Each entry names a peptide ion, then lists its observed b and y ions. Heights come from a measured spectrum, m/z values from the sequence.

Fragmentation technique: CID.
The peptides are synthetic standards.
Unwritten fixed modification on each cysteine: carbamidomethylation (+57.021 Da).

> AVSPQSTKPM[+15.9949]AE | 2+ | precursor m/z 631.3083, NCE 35
1. 502.740:100 y9^2
2. 546.255:91 y10^2
3. 463.186:15 y4
4. 591.281:12 y5
5. 1004.472:10 y9
6. 799.431:9 b8
7. 671.336:8 b7
8. 557.782:7 b11^2
9. 692.328:7 y6
10. 1091.504:6 y10
11. 779.360:5 y7
12. 483.256:4 b5
13. 570.288:4 b6
14. 258.145:3 b3
15. 522.263:2 b10^2
16. 454.213:1 y8^2
17. 595.790:1 y11^2
18. 1043.519:1 b10

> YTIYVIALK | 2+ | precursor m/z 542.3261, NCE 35
1. 819.534:100 y7
2. 706.450:57 y6
3. 265.118:27 b2
4. 444.318:10 y4
5. 331.234:9 y3
6. 410.271:9 y7^2
7. 920.582:9 y8
8. 378.202:4 b3
9. 640.334:4 b5
10. 260.197:3 y2
11. 460.794:3 y8^2
12. 753.418:3 b6
13. 824.455:2 b7
14. 937.539:2 b8

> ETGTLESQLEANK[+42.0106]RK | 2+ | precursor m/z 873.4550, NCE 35
1. 1115.617:100 y9
2. 658.399:72 y5
3. 808.934:65 y14^2
4. 787.442:64 y6
5. 900.526:54 y7
6. 758.410:48 y13^2
7. 1244.659:48 y10
8. 1028.585:32 y8
9. 587.362:30 y4
10. 558.312:22 y9^2
11. 679.375:20 y11^2
12. 729.899:19 y12^2
13. 622.833:14 y10^2
14. 800.402:14 b14^2
15. 846.384:13 b8
16. 1357.743:13 y11
17. 473.319:10 y3
18. 1088.511:8 b10
19. 502.251:6 b5
20. 631.293:6 b6
21. 303.214:5 y2
22. 959.468:5 b9
23. 1599.797:5 b14
24. 389.167:4 b4
25. 1159.548:3 b11
26. 514.796:2 y8^2
27. 718.325:2 b7
28. 1443.696:2 b13
29. 1273.591:1 b12
30. 1458.791:1 y12
31. 1515.812:1 y13

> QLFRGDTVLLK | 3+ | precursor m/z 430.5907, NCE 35
1. 524.811:100 y9^2
2. 373.281:44 y3
3. 451.277:38 y8^2
4. 573.397:35 y5
5. 147.113:21 y1
6. 572.330:21 b10^2
7. 472.349:15 y4
8. 260.197:12 y2
9. 130.602:9 y2^2
10. 581.353:9 y10^2
11. 242.150:6 b2
12. 287.202:6 y5^2
13. 301.674:6 b5^2
14. 344.716:6 y6^2
15. 409.711:6 b7^2
16. 515.788:6 b9^2
17. 745.445:6 y7
18. 236.678:3 y4^2

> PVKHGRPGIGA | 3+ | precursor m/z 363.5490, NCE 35
1. 500.296:100 b10^2
2. 471.785:78 b9^2
3. 382.712:30 y8^2
4. 285.672:26 y6^2
5. 496.293:26 y10^2
6. 338.206:22 b6^2
7. 446.759:19 y9^2
8. 325.223:18 b3
9. 147.076:13 y2
10. 414.235:8 y5
11. 415.243:7 b8^2
12. 627.357:7 y7
13. 317.182:6 y4
14. 197.128:5 b2
15. 260.160:3 y3
16. 386.732:3 b7^2
17. 462.282:3 b4
18. 675.405:3 b6
19. 764.416:3 y8
20. 163.115:2 b3^2
21. 314.182:1 y7^2

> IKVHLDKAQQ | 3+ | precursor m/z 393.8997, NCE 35
1. 469.756:100 y8^2
2. 533.804:87 y9^2
3. 517.311:55 b9^2
4. 589.294:25 y5
5. 351.693:23 y6^2
6. 478.314:23 b4
7. 702.378:17 y6
8. 420.222:14 y7^2
9. 296.202:13 b5^2
10. 353.716:13 b6^2
11. 147.076:12 y1
12. 237.637:11 y4^2
13. 474.267:11 y4
14. 453.282:10 b8^2
15. 346.172:8 y3
16. 242.186:7 b2
17. 341.255:6 b3
18. 171.131:5 b3^2
19. 239.660:4 b4^2
20. 295.151:2 y5^2
21. 417.763:2 b7^2
22. 591.398:2 b5
23. 706.425:2 b6
24. 839.437:1 y7

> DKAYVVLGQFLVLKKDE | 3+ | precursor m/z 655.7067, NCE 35
1. 861.495:100 y15^2
2. 825.977:65 y14^2
3. 617.845:36 b11^2
4. 744.445:36 y13^2
5. 694.911:14 y12^2
6. 588.835:12 y10^2
7. 645.377:9 y11^2
8. 632.361:7 y5
9. 731.430:7 y6
10. 391.182:5 y3
11. 478.230:5 b4
12. 519.277:5 y4
13. 577.298:5 b5
14. 852.016:5 b15^2
15. 244.129:4 b2
16. 315.166:4 b3
17. 561.303:4 b10^2
18. 676.366:4 b6
19. 789.451:4 b7
20. 844.514:4 y7
21. 909.530:4 b16^2
22. 787.969:3 b14^2
23. 991.582:3 y8
24. 263.087:2 y2
25. 496.295:2 y8^2
26. 560.324:2 y9^2
27. 974.531:2 b9
28. 1121.599:2 b10
29. 1176.662:2 y10
30. 422.761:1 y7^2

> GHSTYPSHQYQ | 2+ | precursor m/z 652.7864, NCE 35
1. 759.342:100 y6
2. 643.283:77 b6
3. 1110.485:54 y9
4. 579.752:51 b10^2
5. 546.231:39 b5
6. 1023.453:30 y8
7. 995.433:25 b9
8. 498.220:21 b9^2
9. 1158.496:20 b10
10. 575.257:18 y4
11. 922.405:18 y7
12. 310.140:13 y2
13. 195.088:12 b2
14. 282.120:11 b3
15. 624.276:10 y10^2
16. 867.374:7 b8
17. 730.315:6 b7
18. 438.198:4 y3
19. 662.289:4 y5
20. 273.619:3 b5^2
21. 365.661:3 b7^2
22. 383.167:3 b4
23. 434.191:1 b8^2
24. 461.706:1 y7^2

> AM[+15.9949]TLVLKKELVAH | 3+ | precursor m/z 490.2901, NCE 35
1. 469.295:100 y8^2
2. 625.895:77 y11^2
3. 575.371:31 y10^2
4. 156.077:20 y1
5. 518.829:19 y9^2
6. 824.499:16 y7
7. 568.309:15 y5
8. 412.753:14 y7^2
9. 657.397:12 b12^2
10. 696.404:12 y6
11. 439.266:10 y4
12. 348.706:8 y6^2
13. 699.413:8 y12^2
14. 219.080:7 b2
15. 433.212:6 b4
16. 532.280:6 b5
17. 227.114:5 y2
18. 320.127:5 b3
19. 451.281:4 b8^2
20. 515.802:4 b9^2
21. 572.344:4 b10^2
22. 645.364:4 b6
23. 326.182:3 y3
24. 220.137:2 y4^2
25. 284.658:2 y5^2
26. 387.233:2 b7^2
27. 621.878:2 b11^2
28. 937.583:1 y8

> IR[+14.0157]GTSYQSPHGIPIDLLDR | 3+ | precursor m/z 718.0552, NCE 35
1. 841.478:100 y7
2. 656.344:75 b12^2
3. 599.802:71 b11^2
4. 1011.583:30 y9
5. 907.463:25 b8
6. 516.314:23 y4
7. 989.523:22 b18^2
8. 571.291:20 b10^2
9. 818.926:18 b15^2
10. 631.341:16 y5
11. 812.428:14 y14^2
12. 820.431:14 b7
13. 954.562:14 y8
14. 623.351:10 y11^2
15. 666.867:9 y12^2
16. 692.373:9 b6
17. 529.309:8 b5
18. 934.979:8 y17^2
19. 1148.642:8 y10
20. 574.825:7 y10^2
21. 875.468:7 b16^2
22. 761.412:5 b14^2
23. 1311.680:5 b12
24. 502.762:4 b9^2
25. 906.468:4 y16^2
26. 932.010:4 b17^2
27. 1004.516:4 b9
28. 1245.695:4 y11
29. 410.719:3 b7^2
30. 421.243:3 y7^2
31. 730.896:3 y13^2
32. 855.944:3 y15^2
33. 284.208:2 b2
34. 290.146:2 y2
35. 403.230:2 y3
36. 442.277:2 b4
37. 454.235:2 b8^2
38. 744.425:2 y6
39. 1141.575:2 b10
40. 341.230:1 b3
41. 346.690:1 b6^2
42. 1020.037:1 y18^2
43. 1198.596:1 b11
44. 1332.727:1 y12

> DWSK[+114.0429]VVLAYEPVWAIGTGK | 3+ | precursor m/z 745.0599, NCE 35
1. 928.525:100 y9
2. 653.327:54 b10^2
3. 464.766:41 y9^2
4. 966.533:28 y17^2
5. 732.404:25 y7
6. 942.504:18 b7
7. 1013.541:18 b8
8. 546.325:17 y6
9. 829.420:16 b6
10. 936.488:16 b15^2
11. 1305.647:16 b10
12. 362.203:15 y4
13. 1057.568:15 y10
14. 1015.523:14 b17^2
15. 475.287:12 y5
16. 588.806:12 b9^2
17. 610.819:12 y11^2
18. 631.283:12 b4
19. 702.880:12 y13^2
20. 730.352:12 b5
21. 646.338:11 y12^2
22. 844.428:10 b13^2
23. 529.287:9 y10^2
24. 831.472:9 y8
25. 1220.631:8 y11
26. 507.274:7 b8^2
27. 879.946:7 b14^2
28. 1176.605:7 b9
29. 305.182:6 y3
30. 302.114:5 b2
31. 701.854:5 b11^2
32. 923.017:5 y16^2
33. 964.999:5 b16^2
34. 1044.033:5 b18^2
35. 801.948:4 y15^2
36. 1059.573:4 y18^2
37. 273.666:3 y6^2
38. 366.706:3 y7^2
39. 471.756:3 b7^2
40. 389.146:2 b3
41. 1291.668:2 y12
42. 415.214:1 b6^2
43. 751.388:1 b12^2
44. 752.414:1 y14^2
45. 1501.769:1 b12

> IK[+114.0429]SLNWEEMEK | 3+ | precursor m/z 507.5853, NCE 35
1. 536.238:100 y4
2. 426.184:91 y6^2
3. 665.281:74 y5
4. 493.259:66 b7^2
5. 670.388:61 b5
6. 428.737:56 b6^2
7. 851.360:40 y6
8. 335.698:33 b5^2
9. 483.205:32 y7^2
10. 407.196:22 y3
11. 557.780:18 b8^2
12. 687.822:18 b10^2
13. 556.345:17 b4
14. 178.618:14 b2^2
15. 356.229:14 b2
16. 583.263:13 y9^2
17. 856.468:11 b6
18. 276.155:7 y2
19. 623.300:7 b9^2
20. 333.144:6 y5^2
21. 443.261:6 b3
22. 704.332:4 y10^2
23. 278.676:3 b4^2
24. 539.747:3 y8^2
25. 147.113:2 y1
26. 268.623:2 y4^2
27. 965.403:1 y7
28. 985.510:1 b7

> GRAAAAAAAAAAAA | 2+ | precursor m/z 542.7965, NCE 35
1. 462.754:100 b12^2
2. 498.278:100 b6
3. 427.241:30 b5
4. 391.717:7 b10^2
5. 853.464:6 b11
6. 640.353:4 b8
7. 711.390:4 b9
8. 782.427:4 b10
9. 924.501:4 b12
10. 356.204:3 b4
11. 516.278:3 y7
12. 569.315:3 b7
13. 285.167:2 b3
14. 514.286:2 y13^2
15. 232.129:1 y3
16. 303.166:1 y4
17. 445.241:1 y6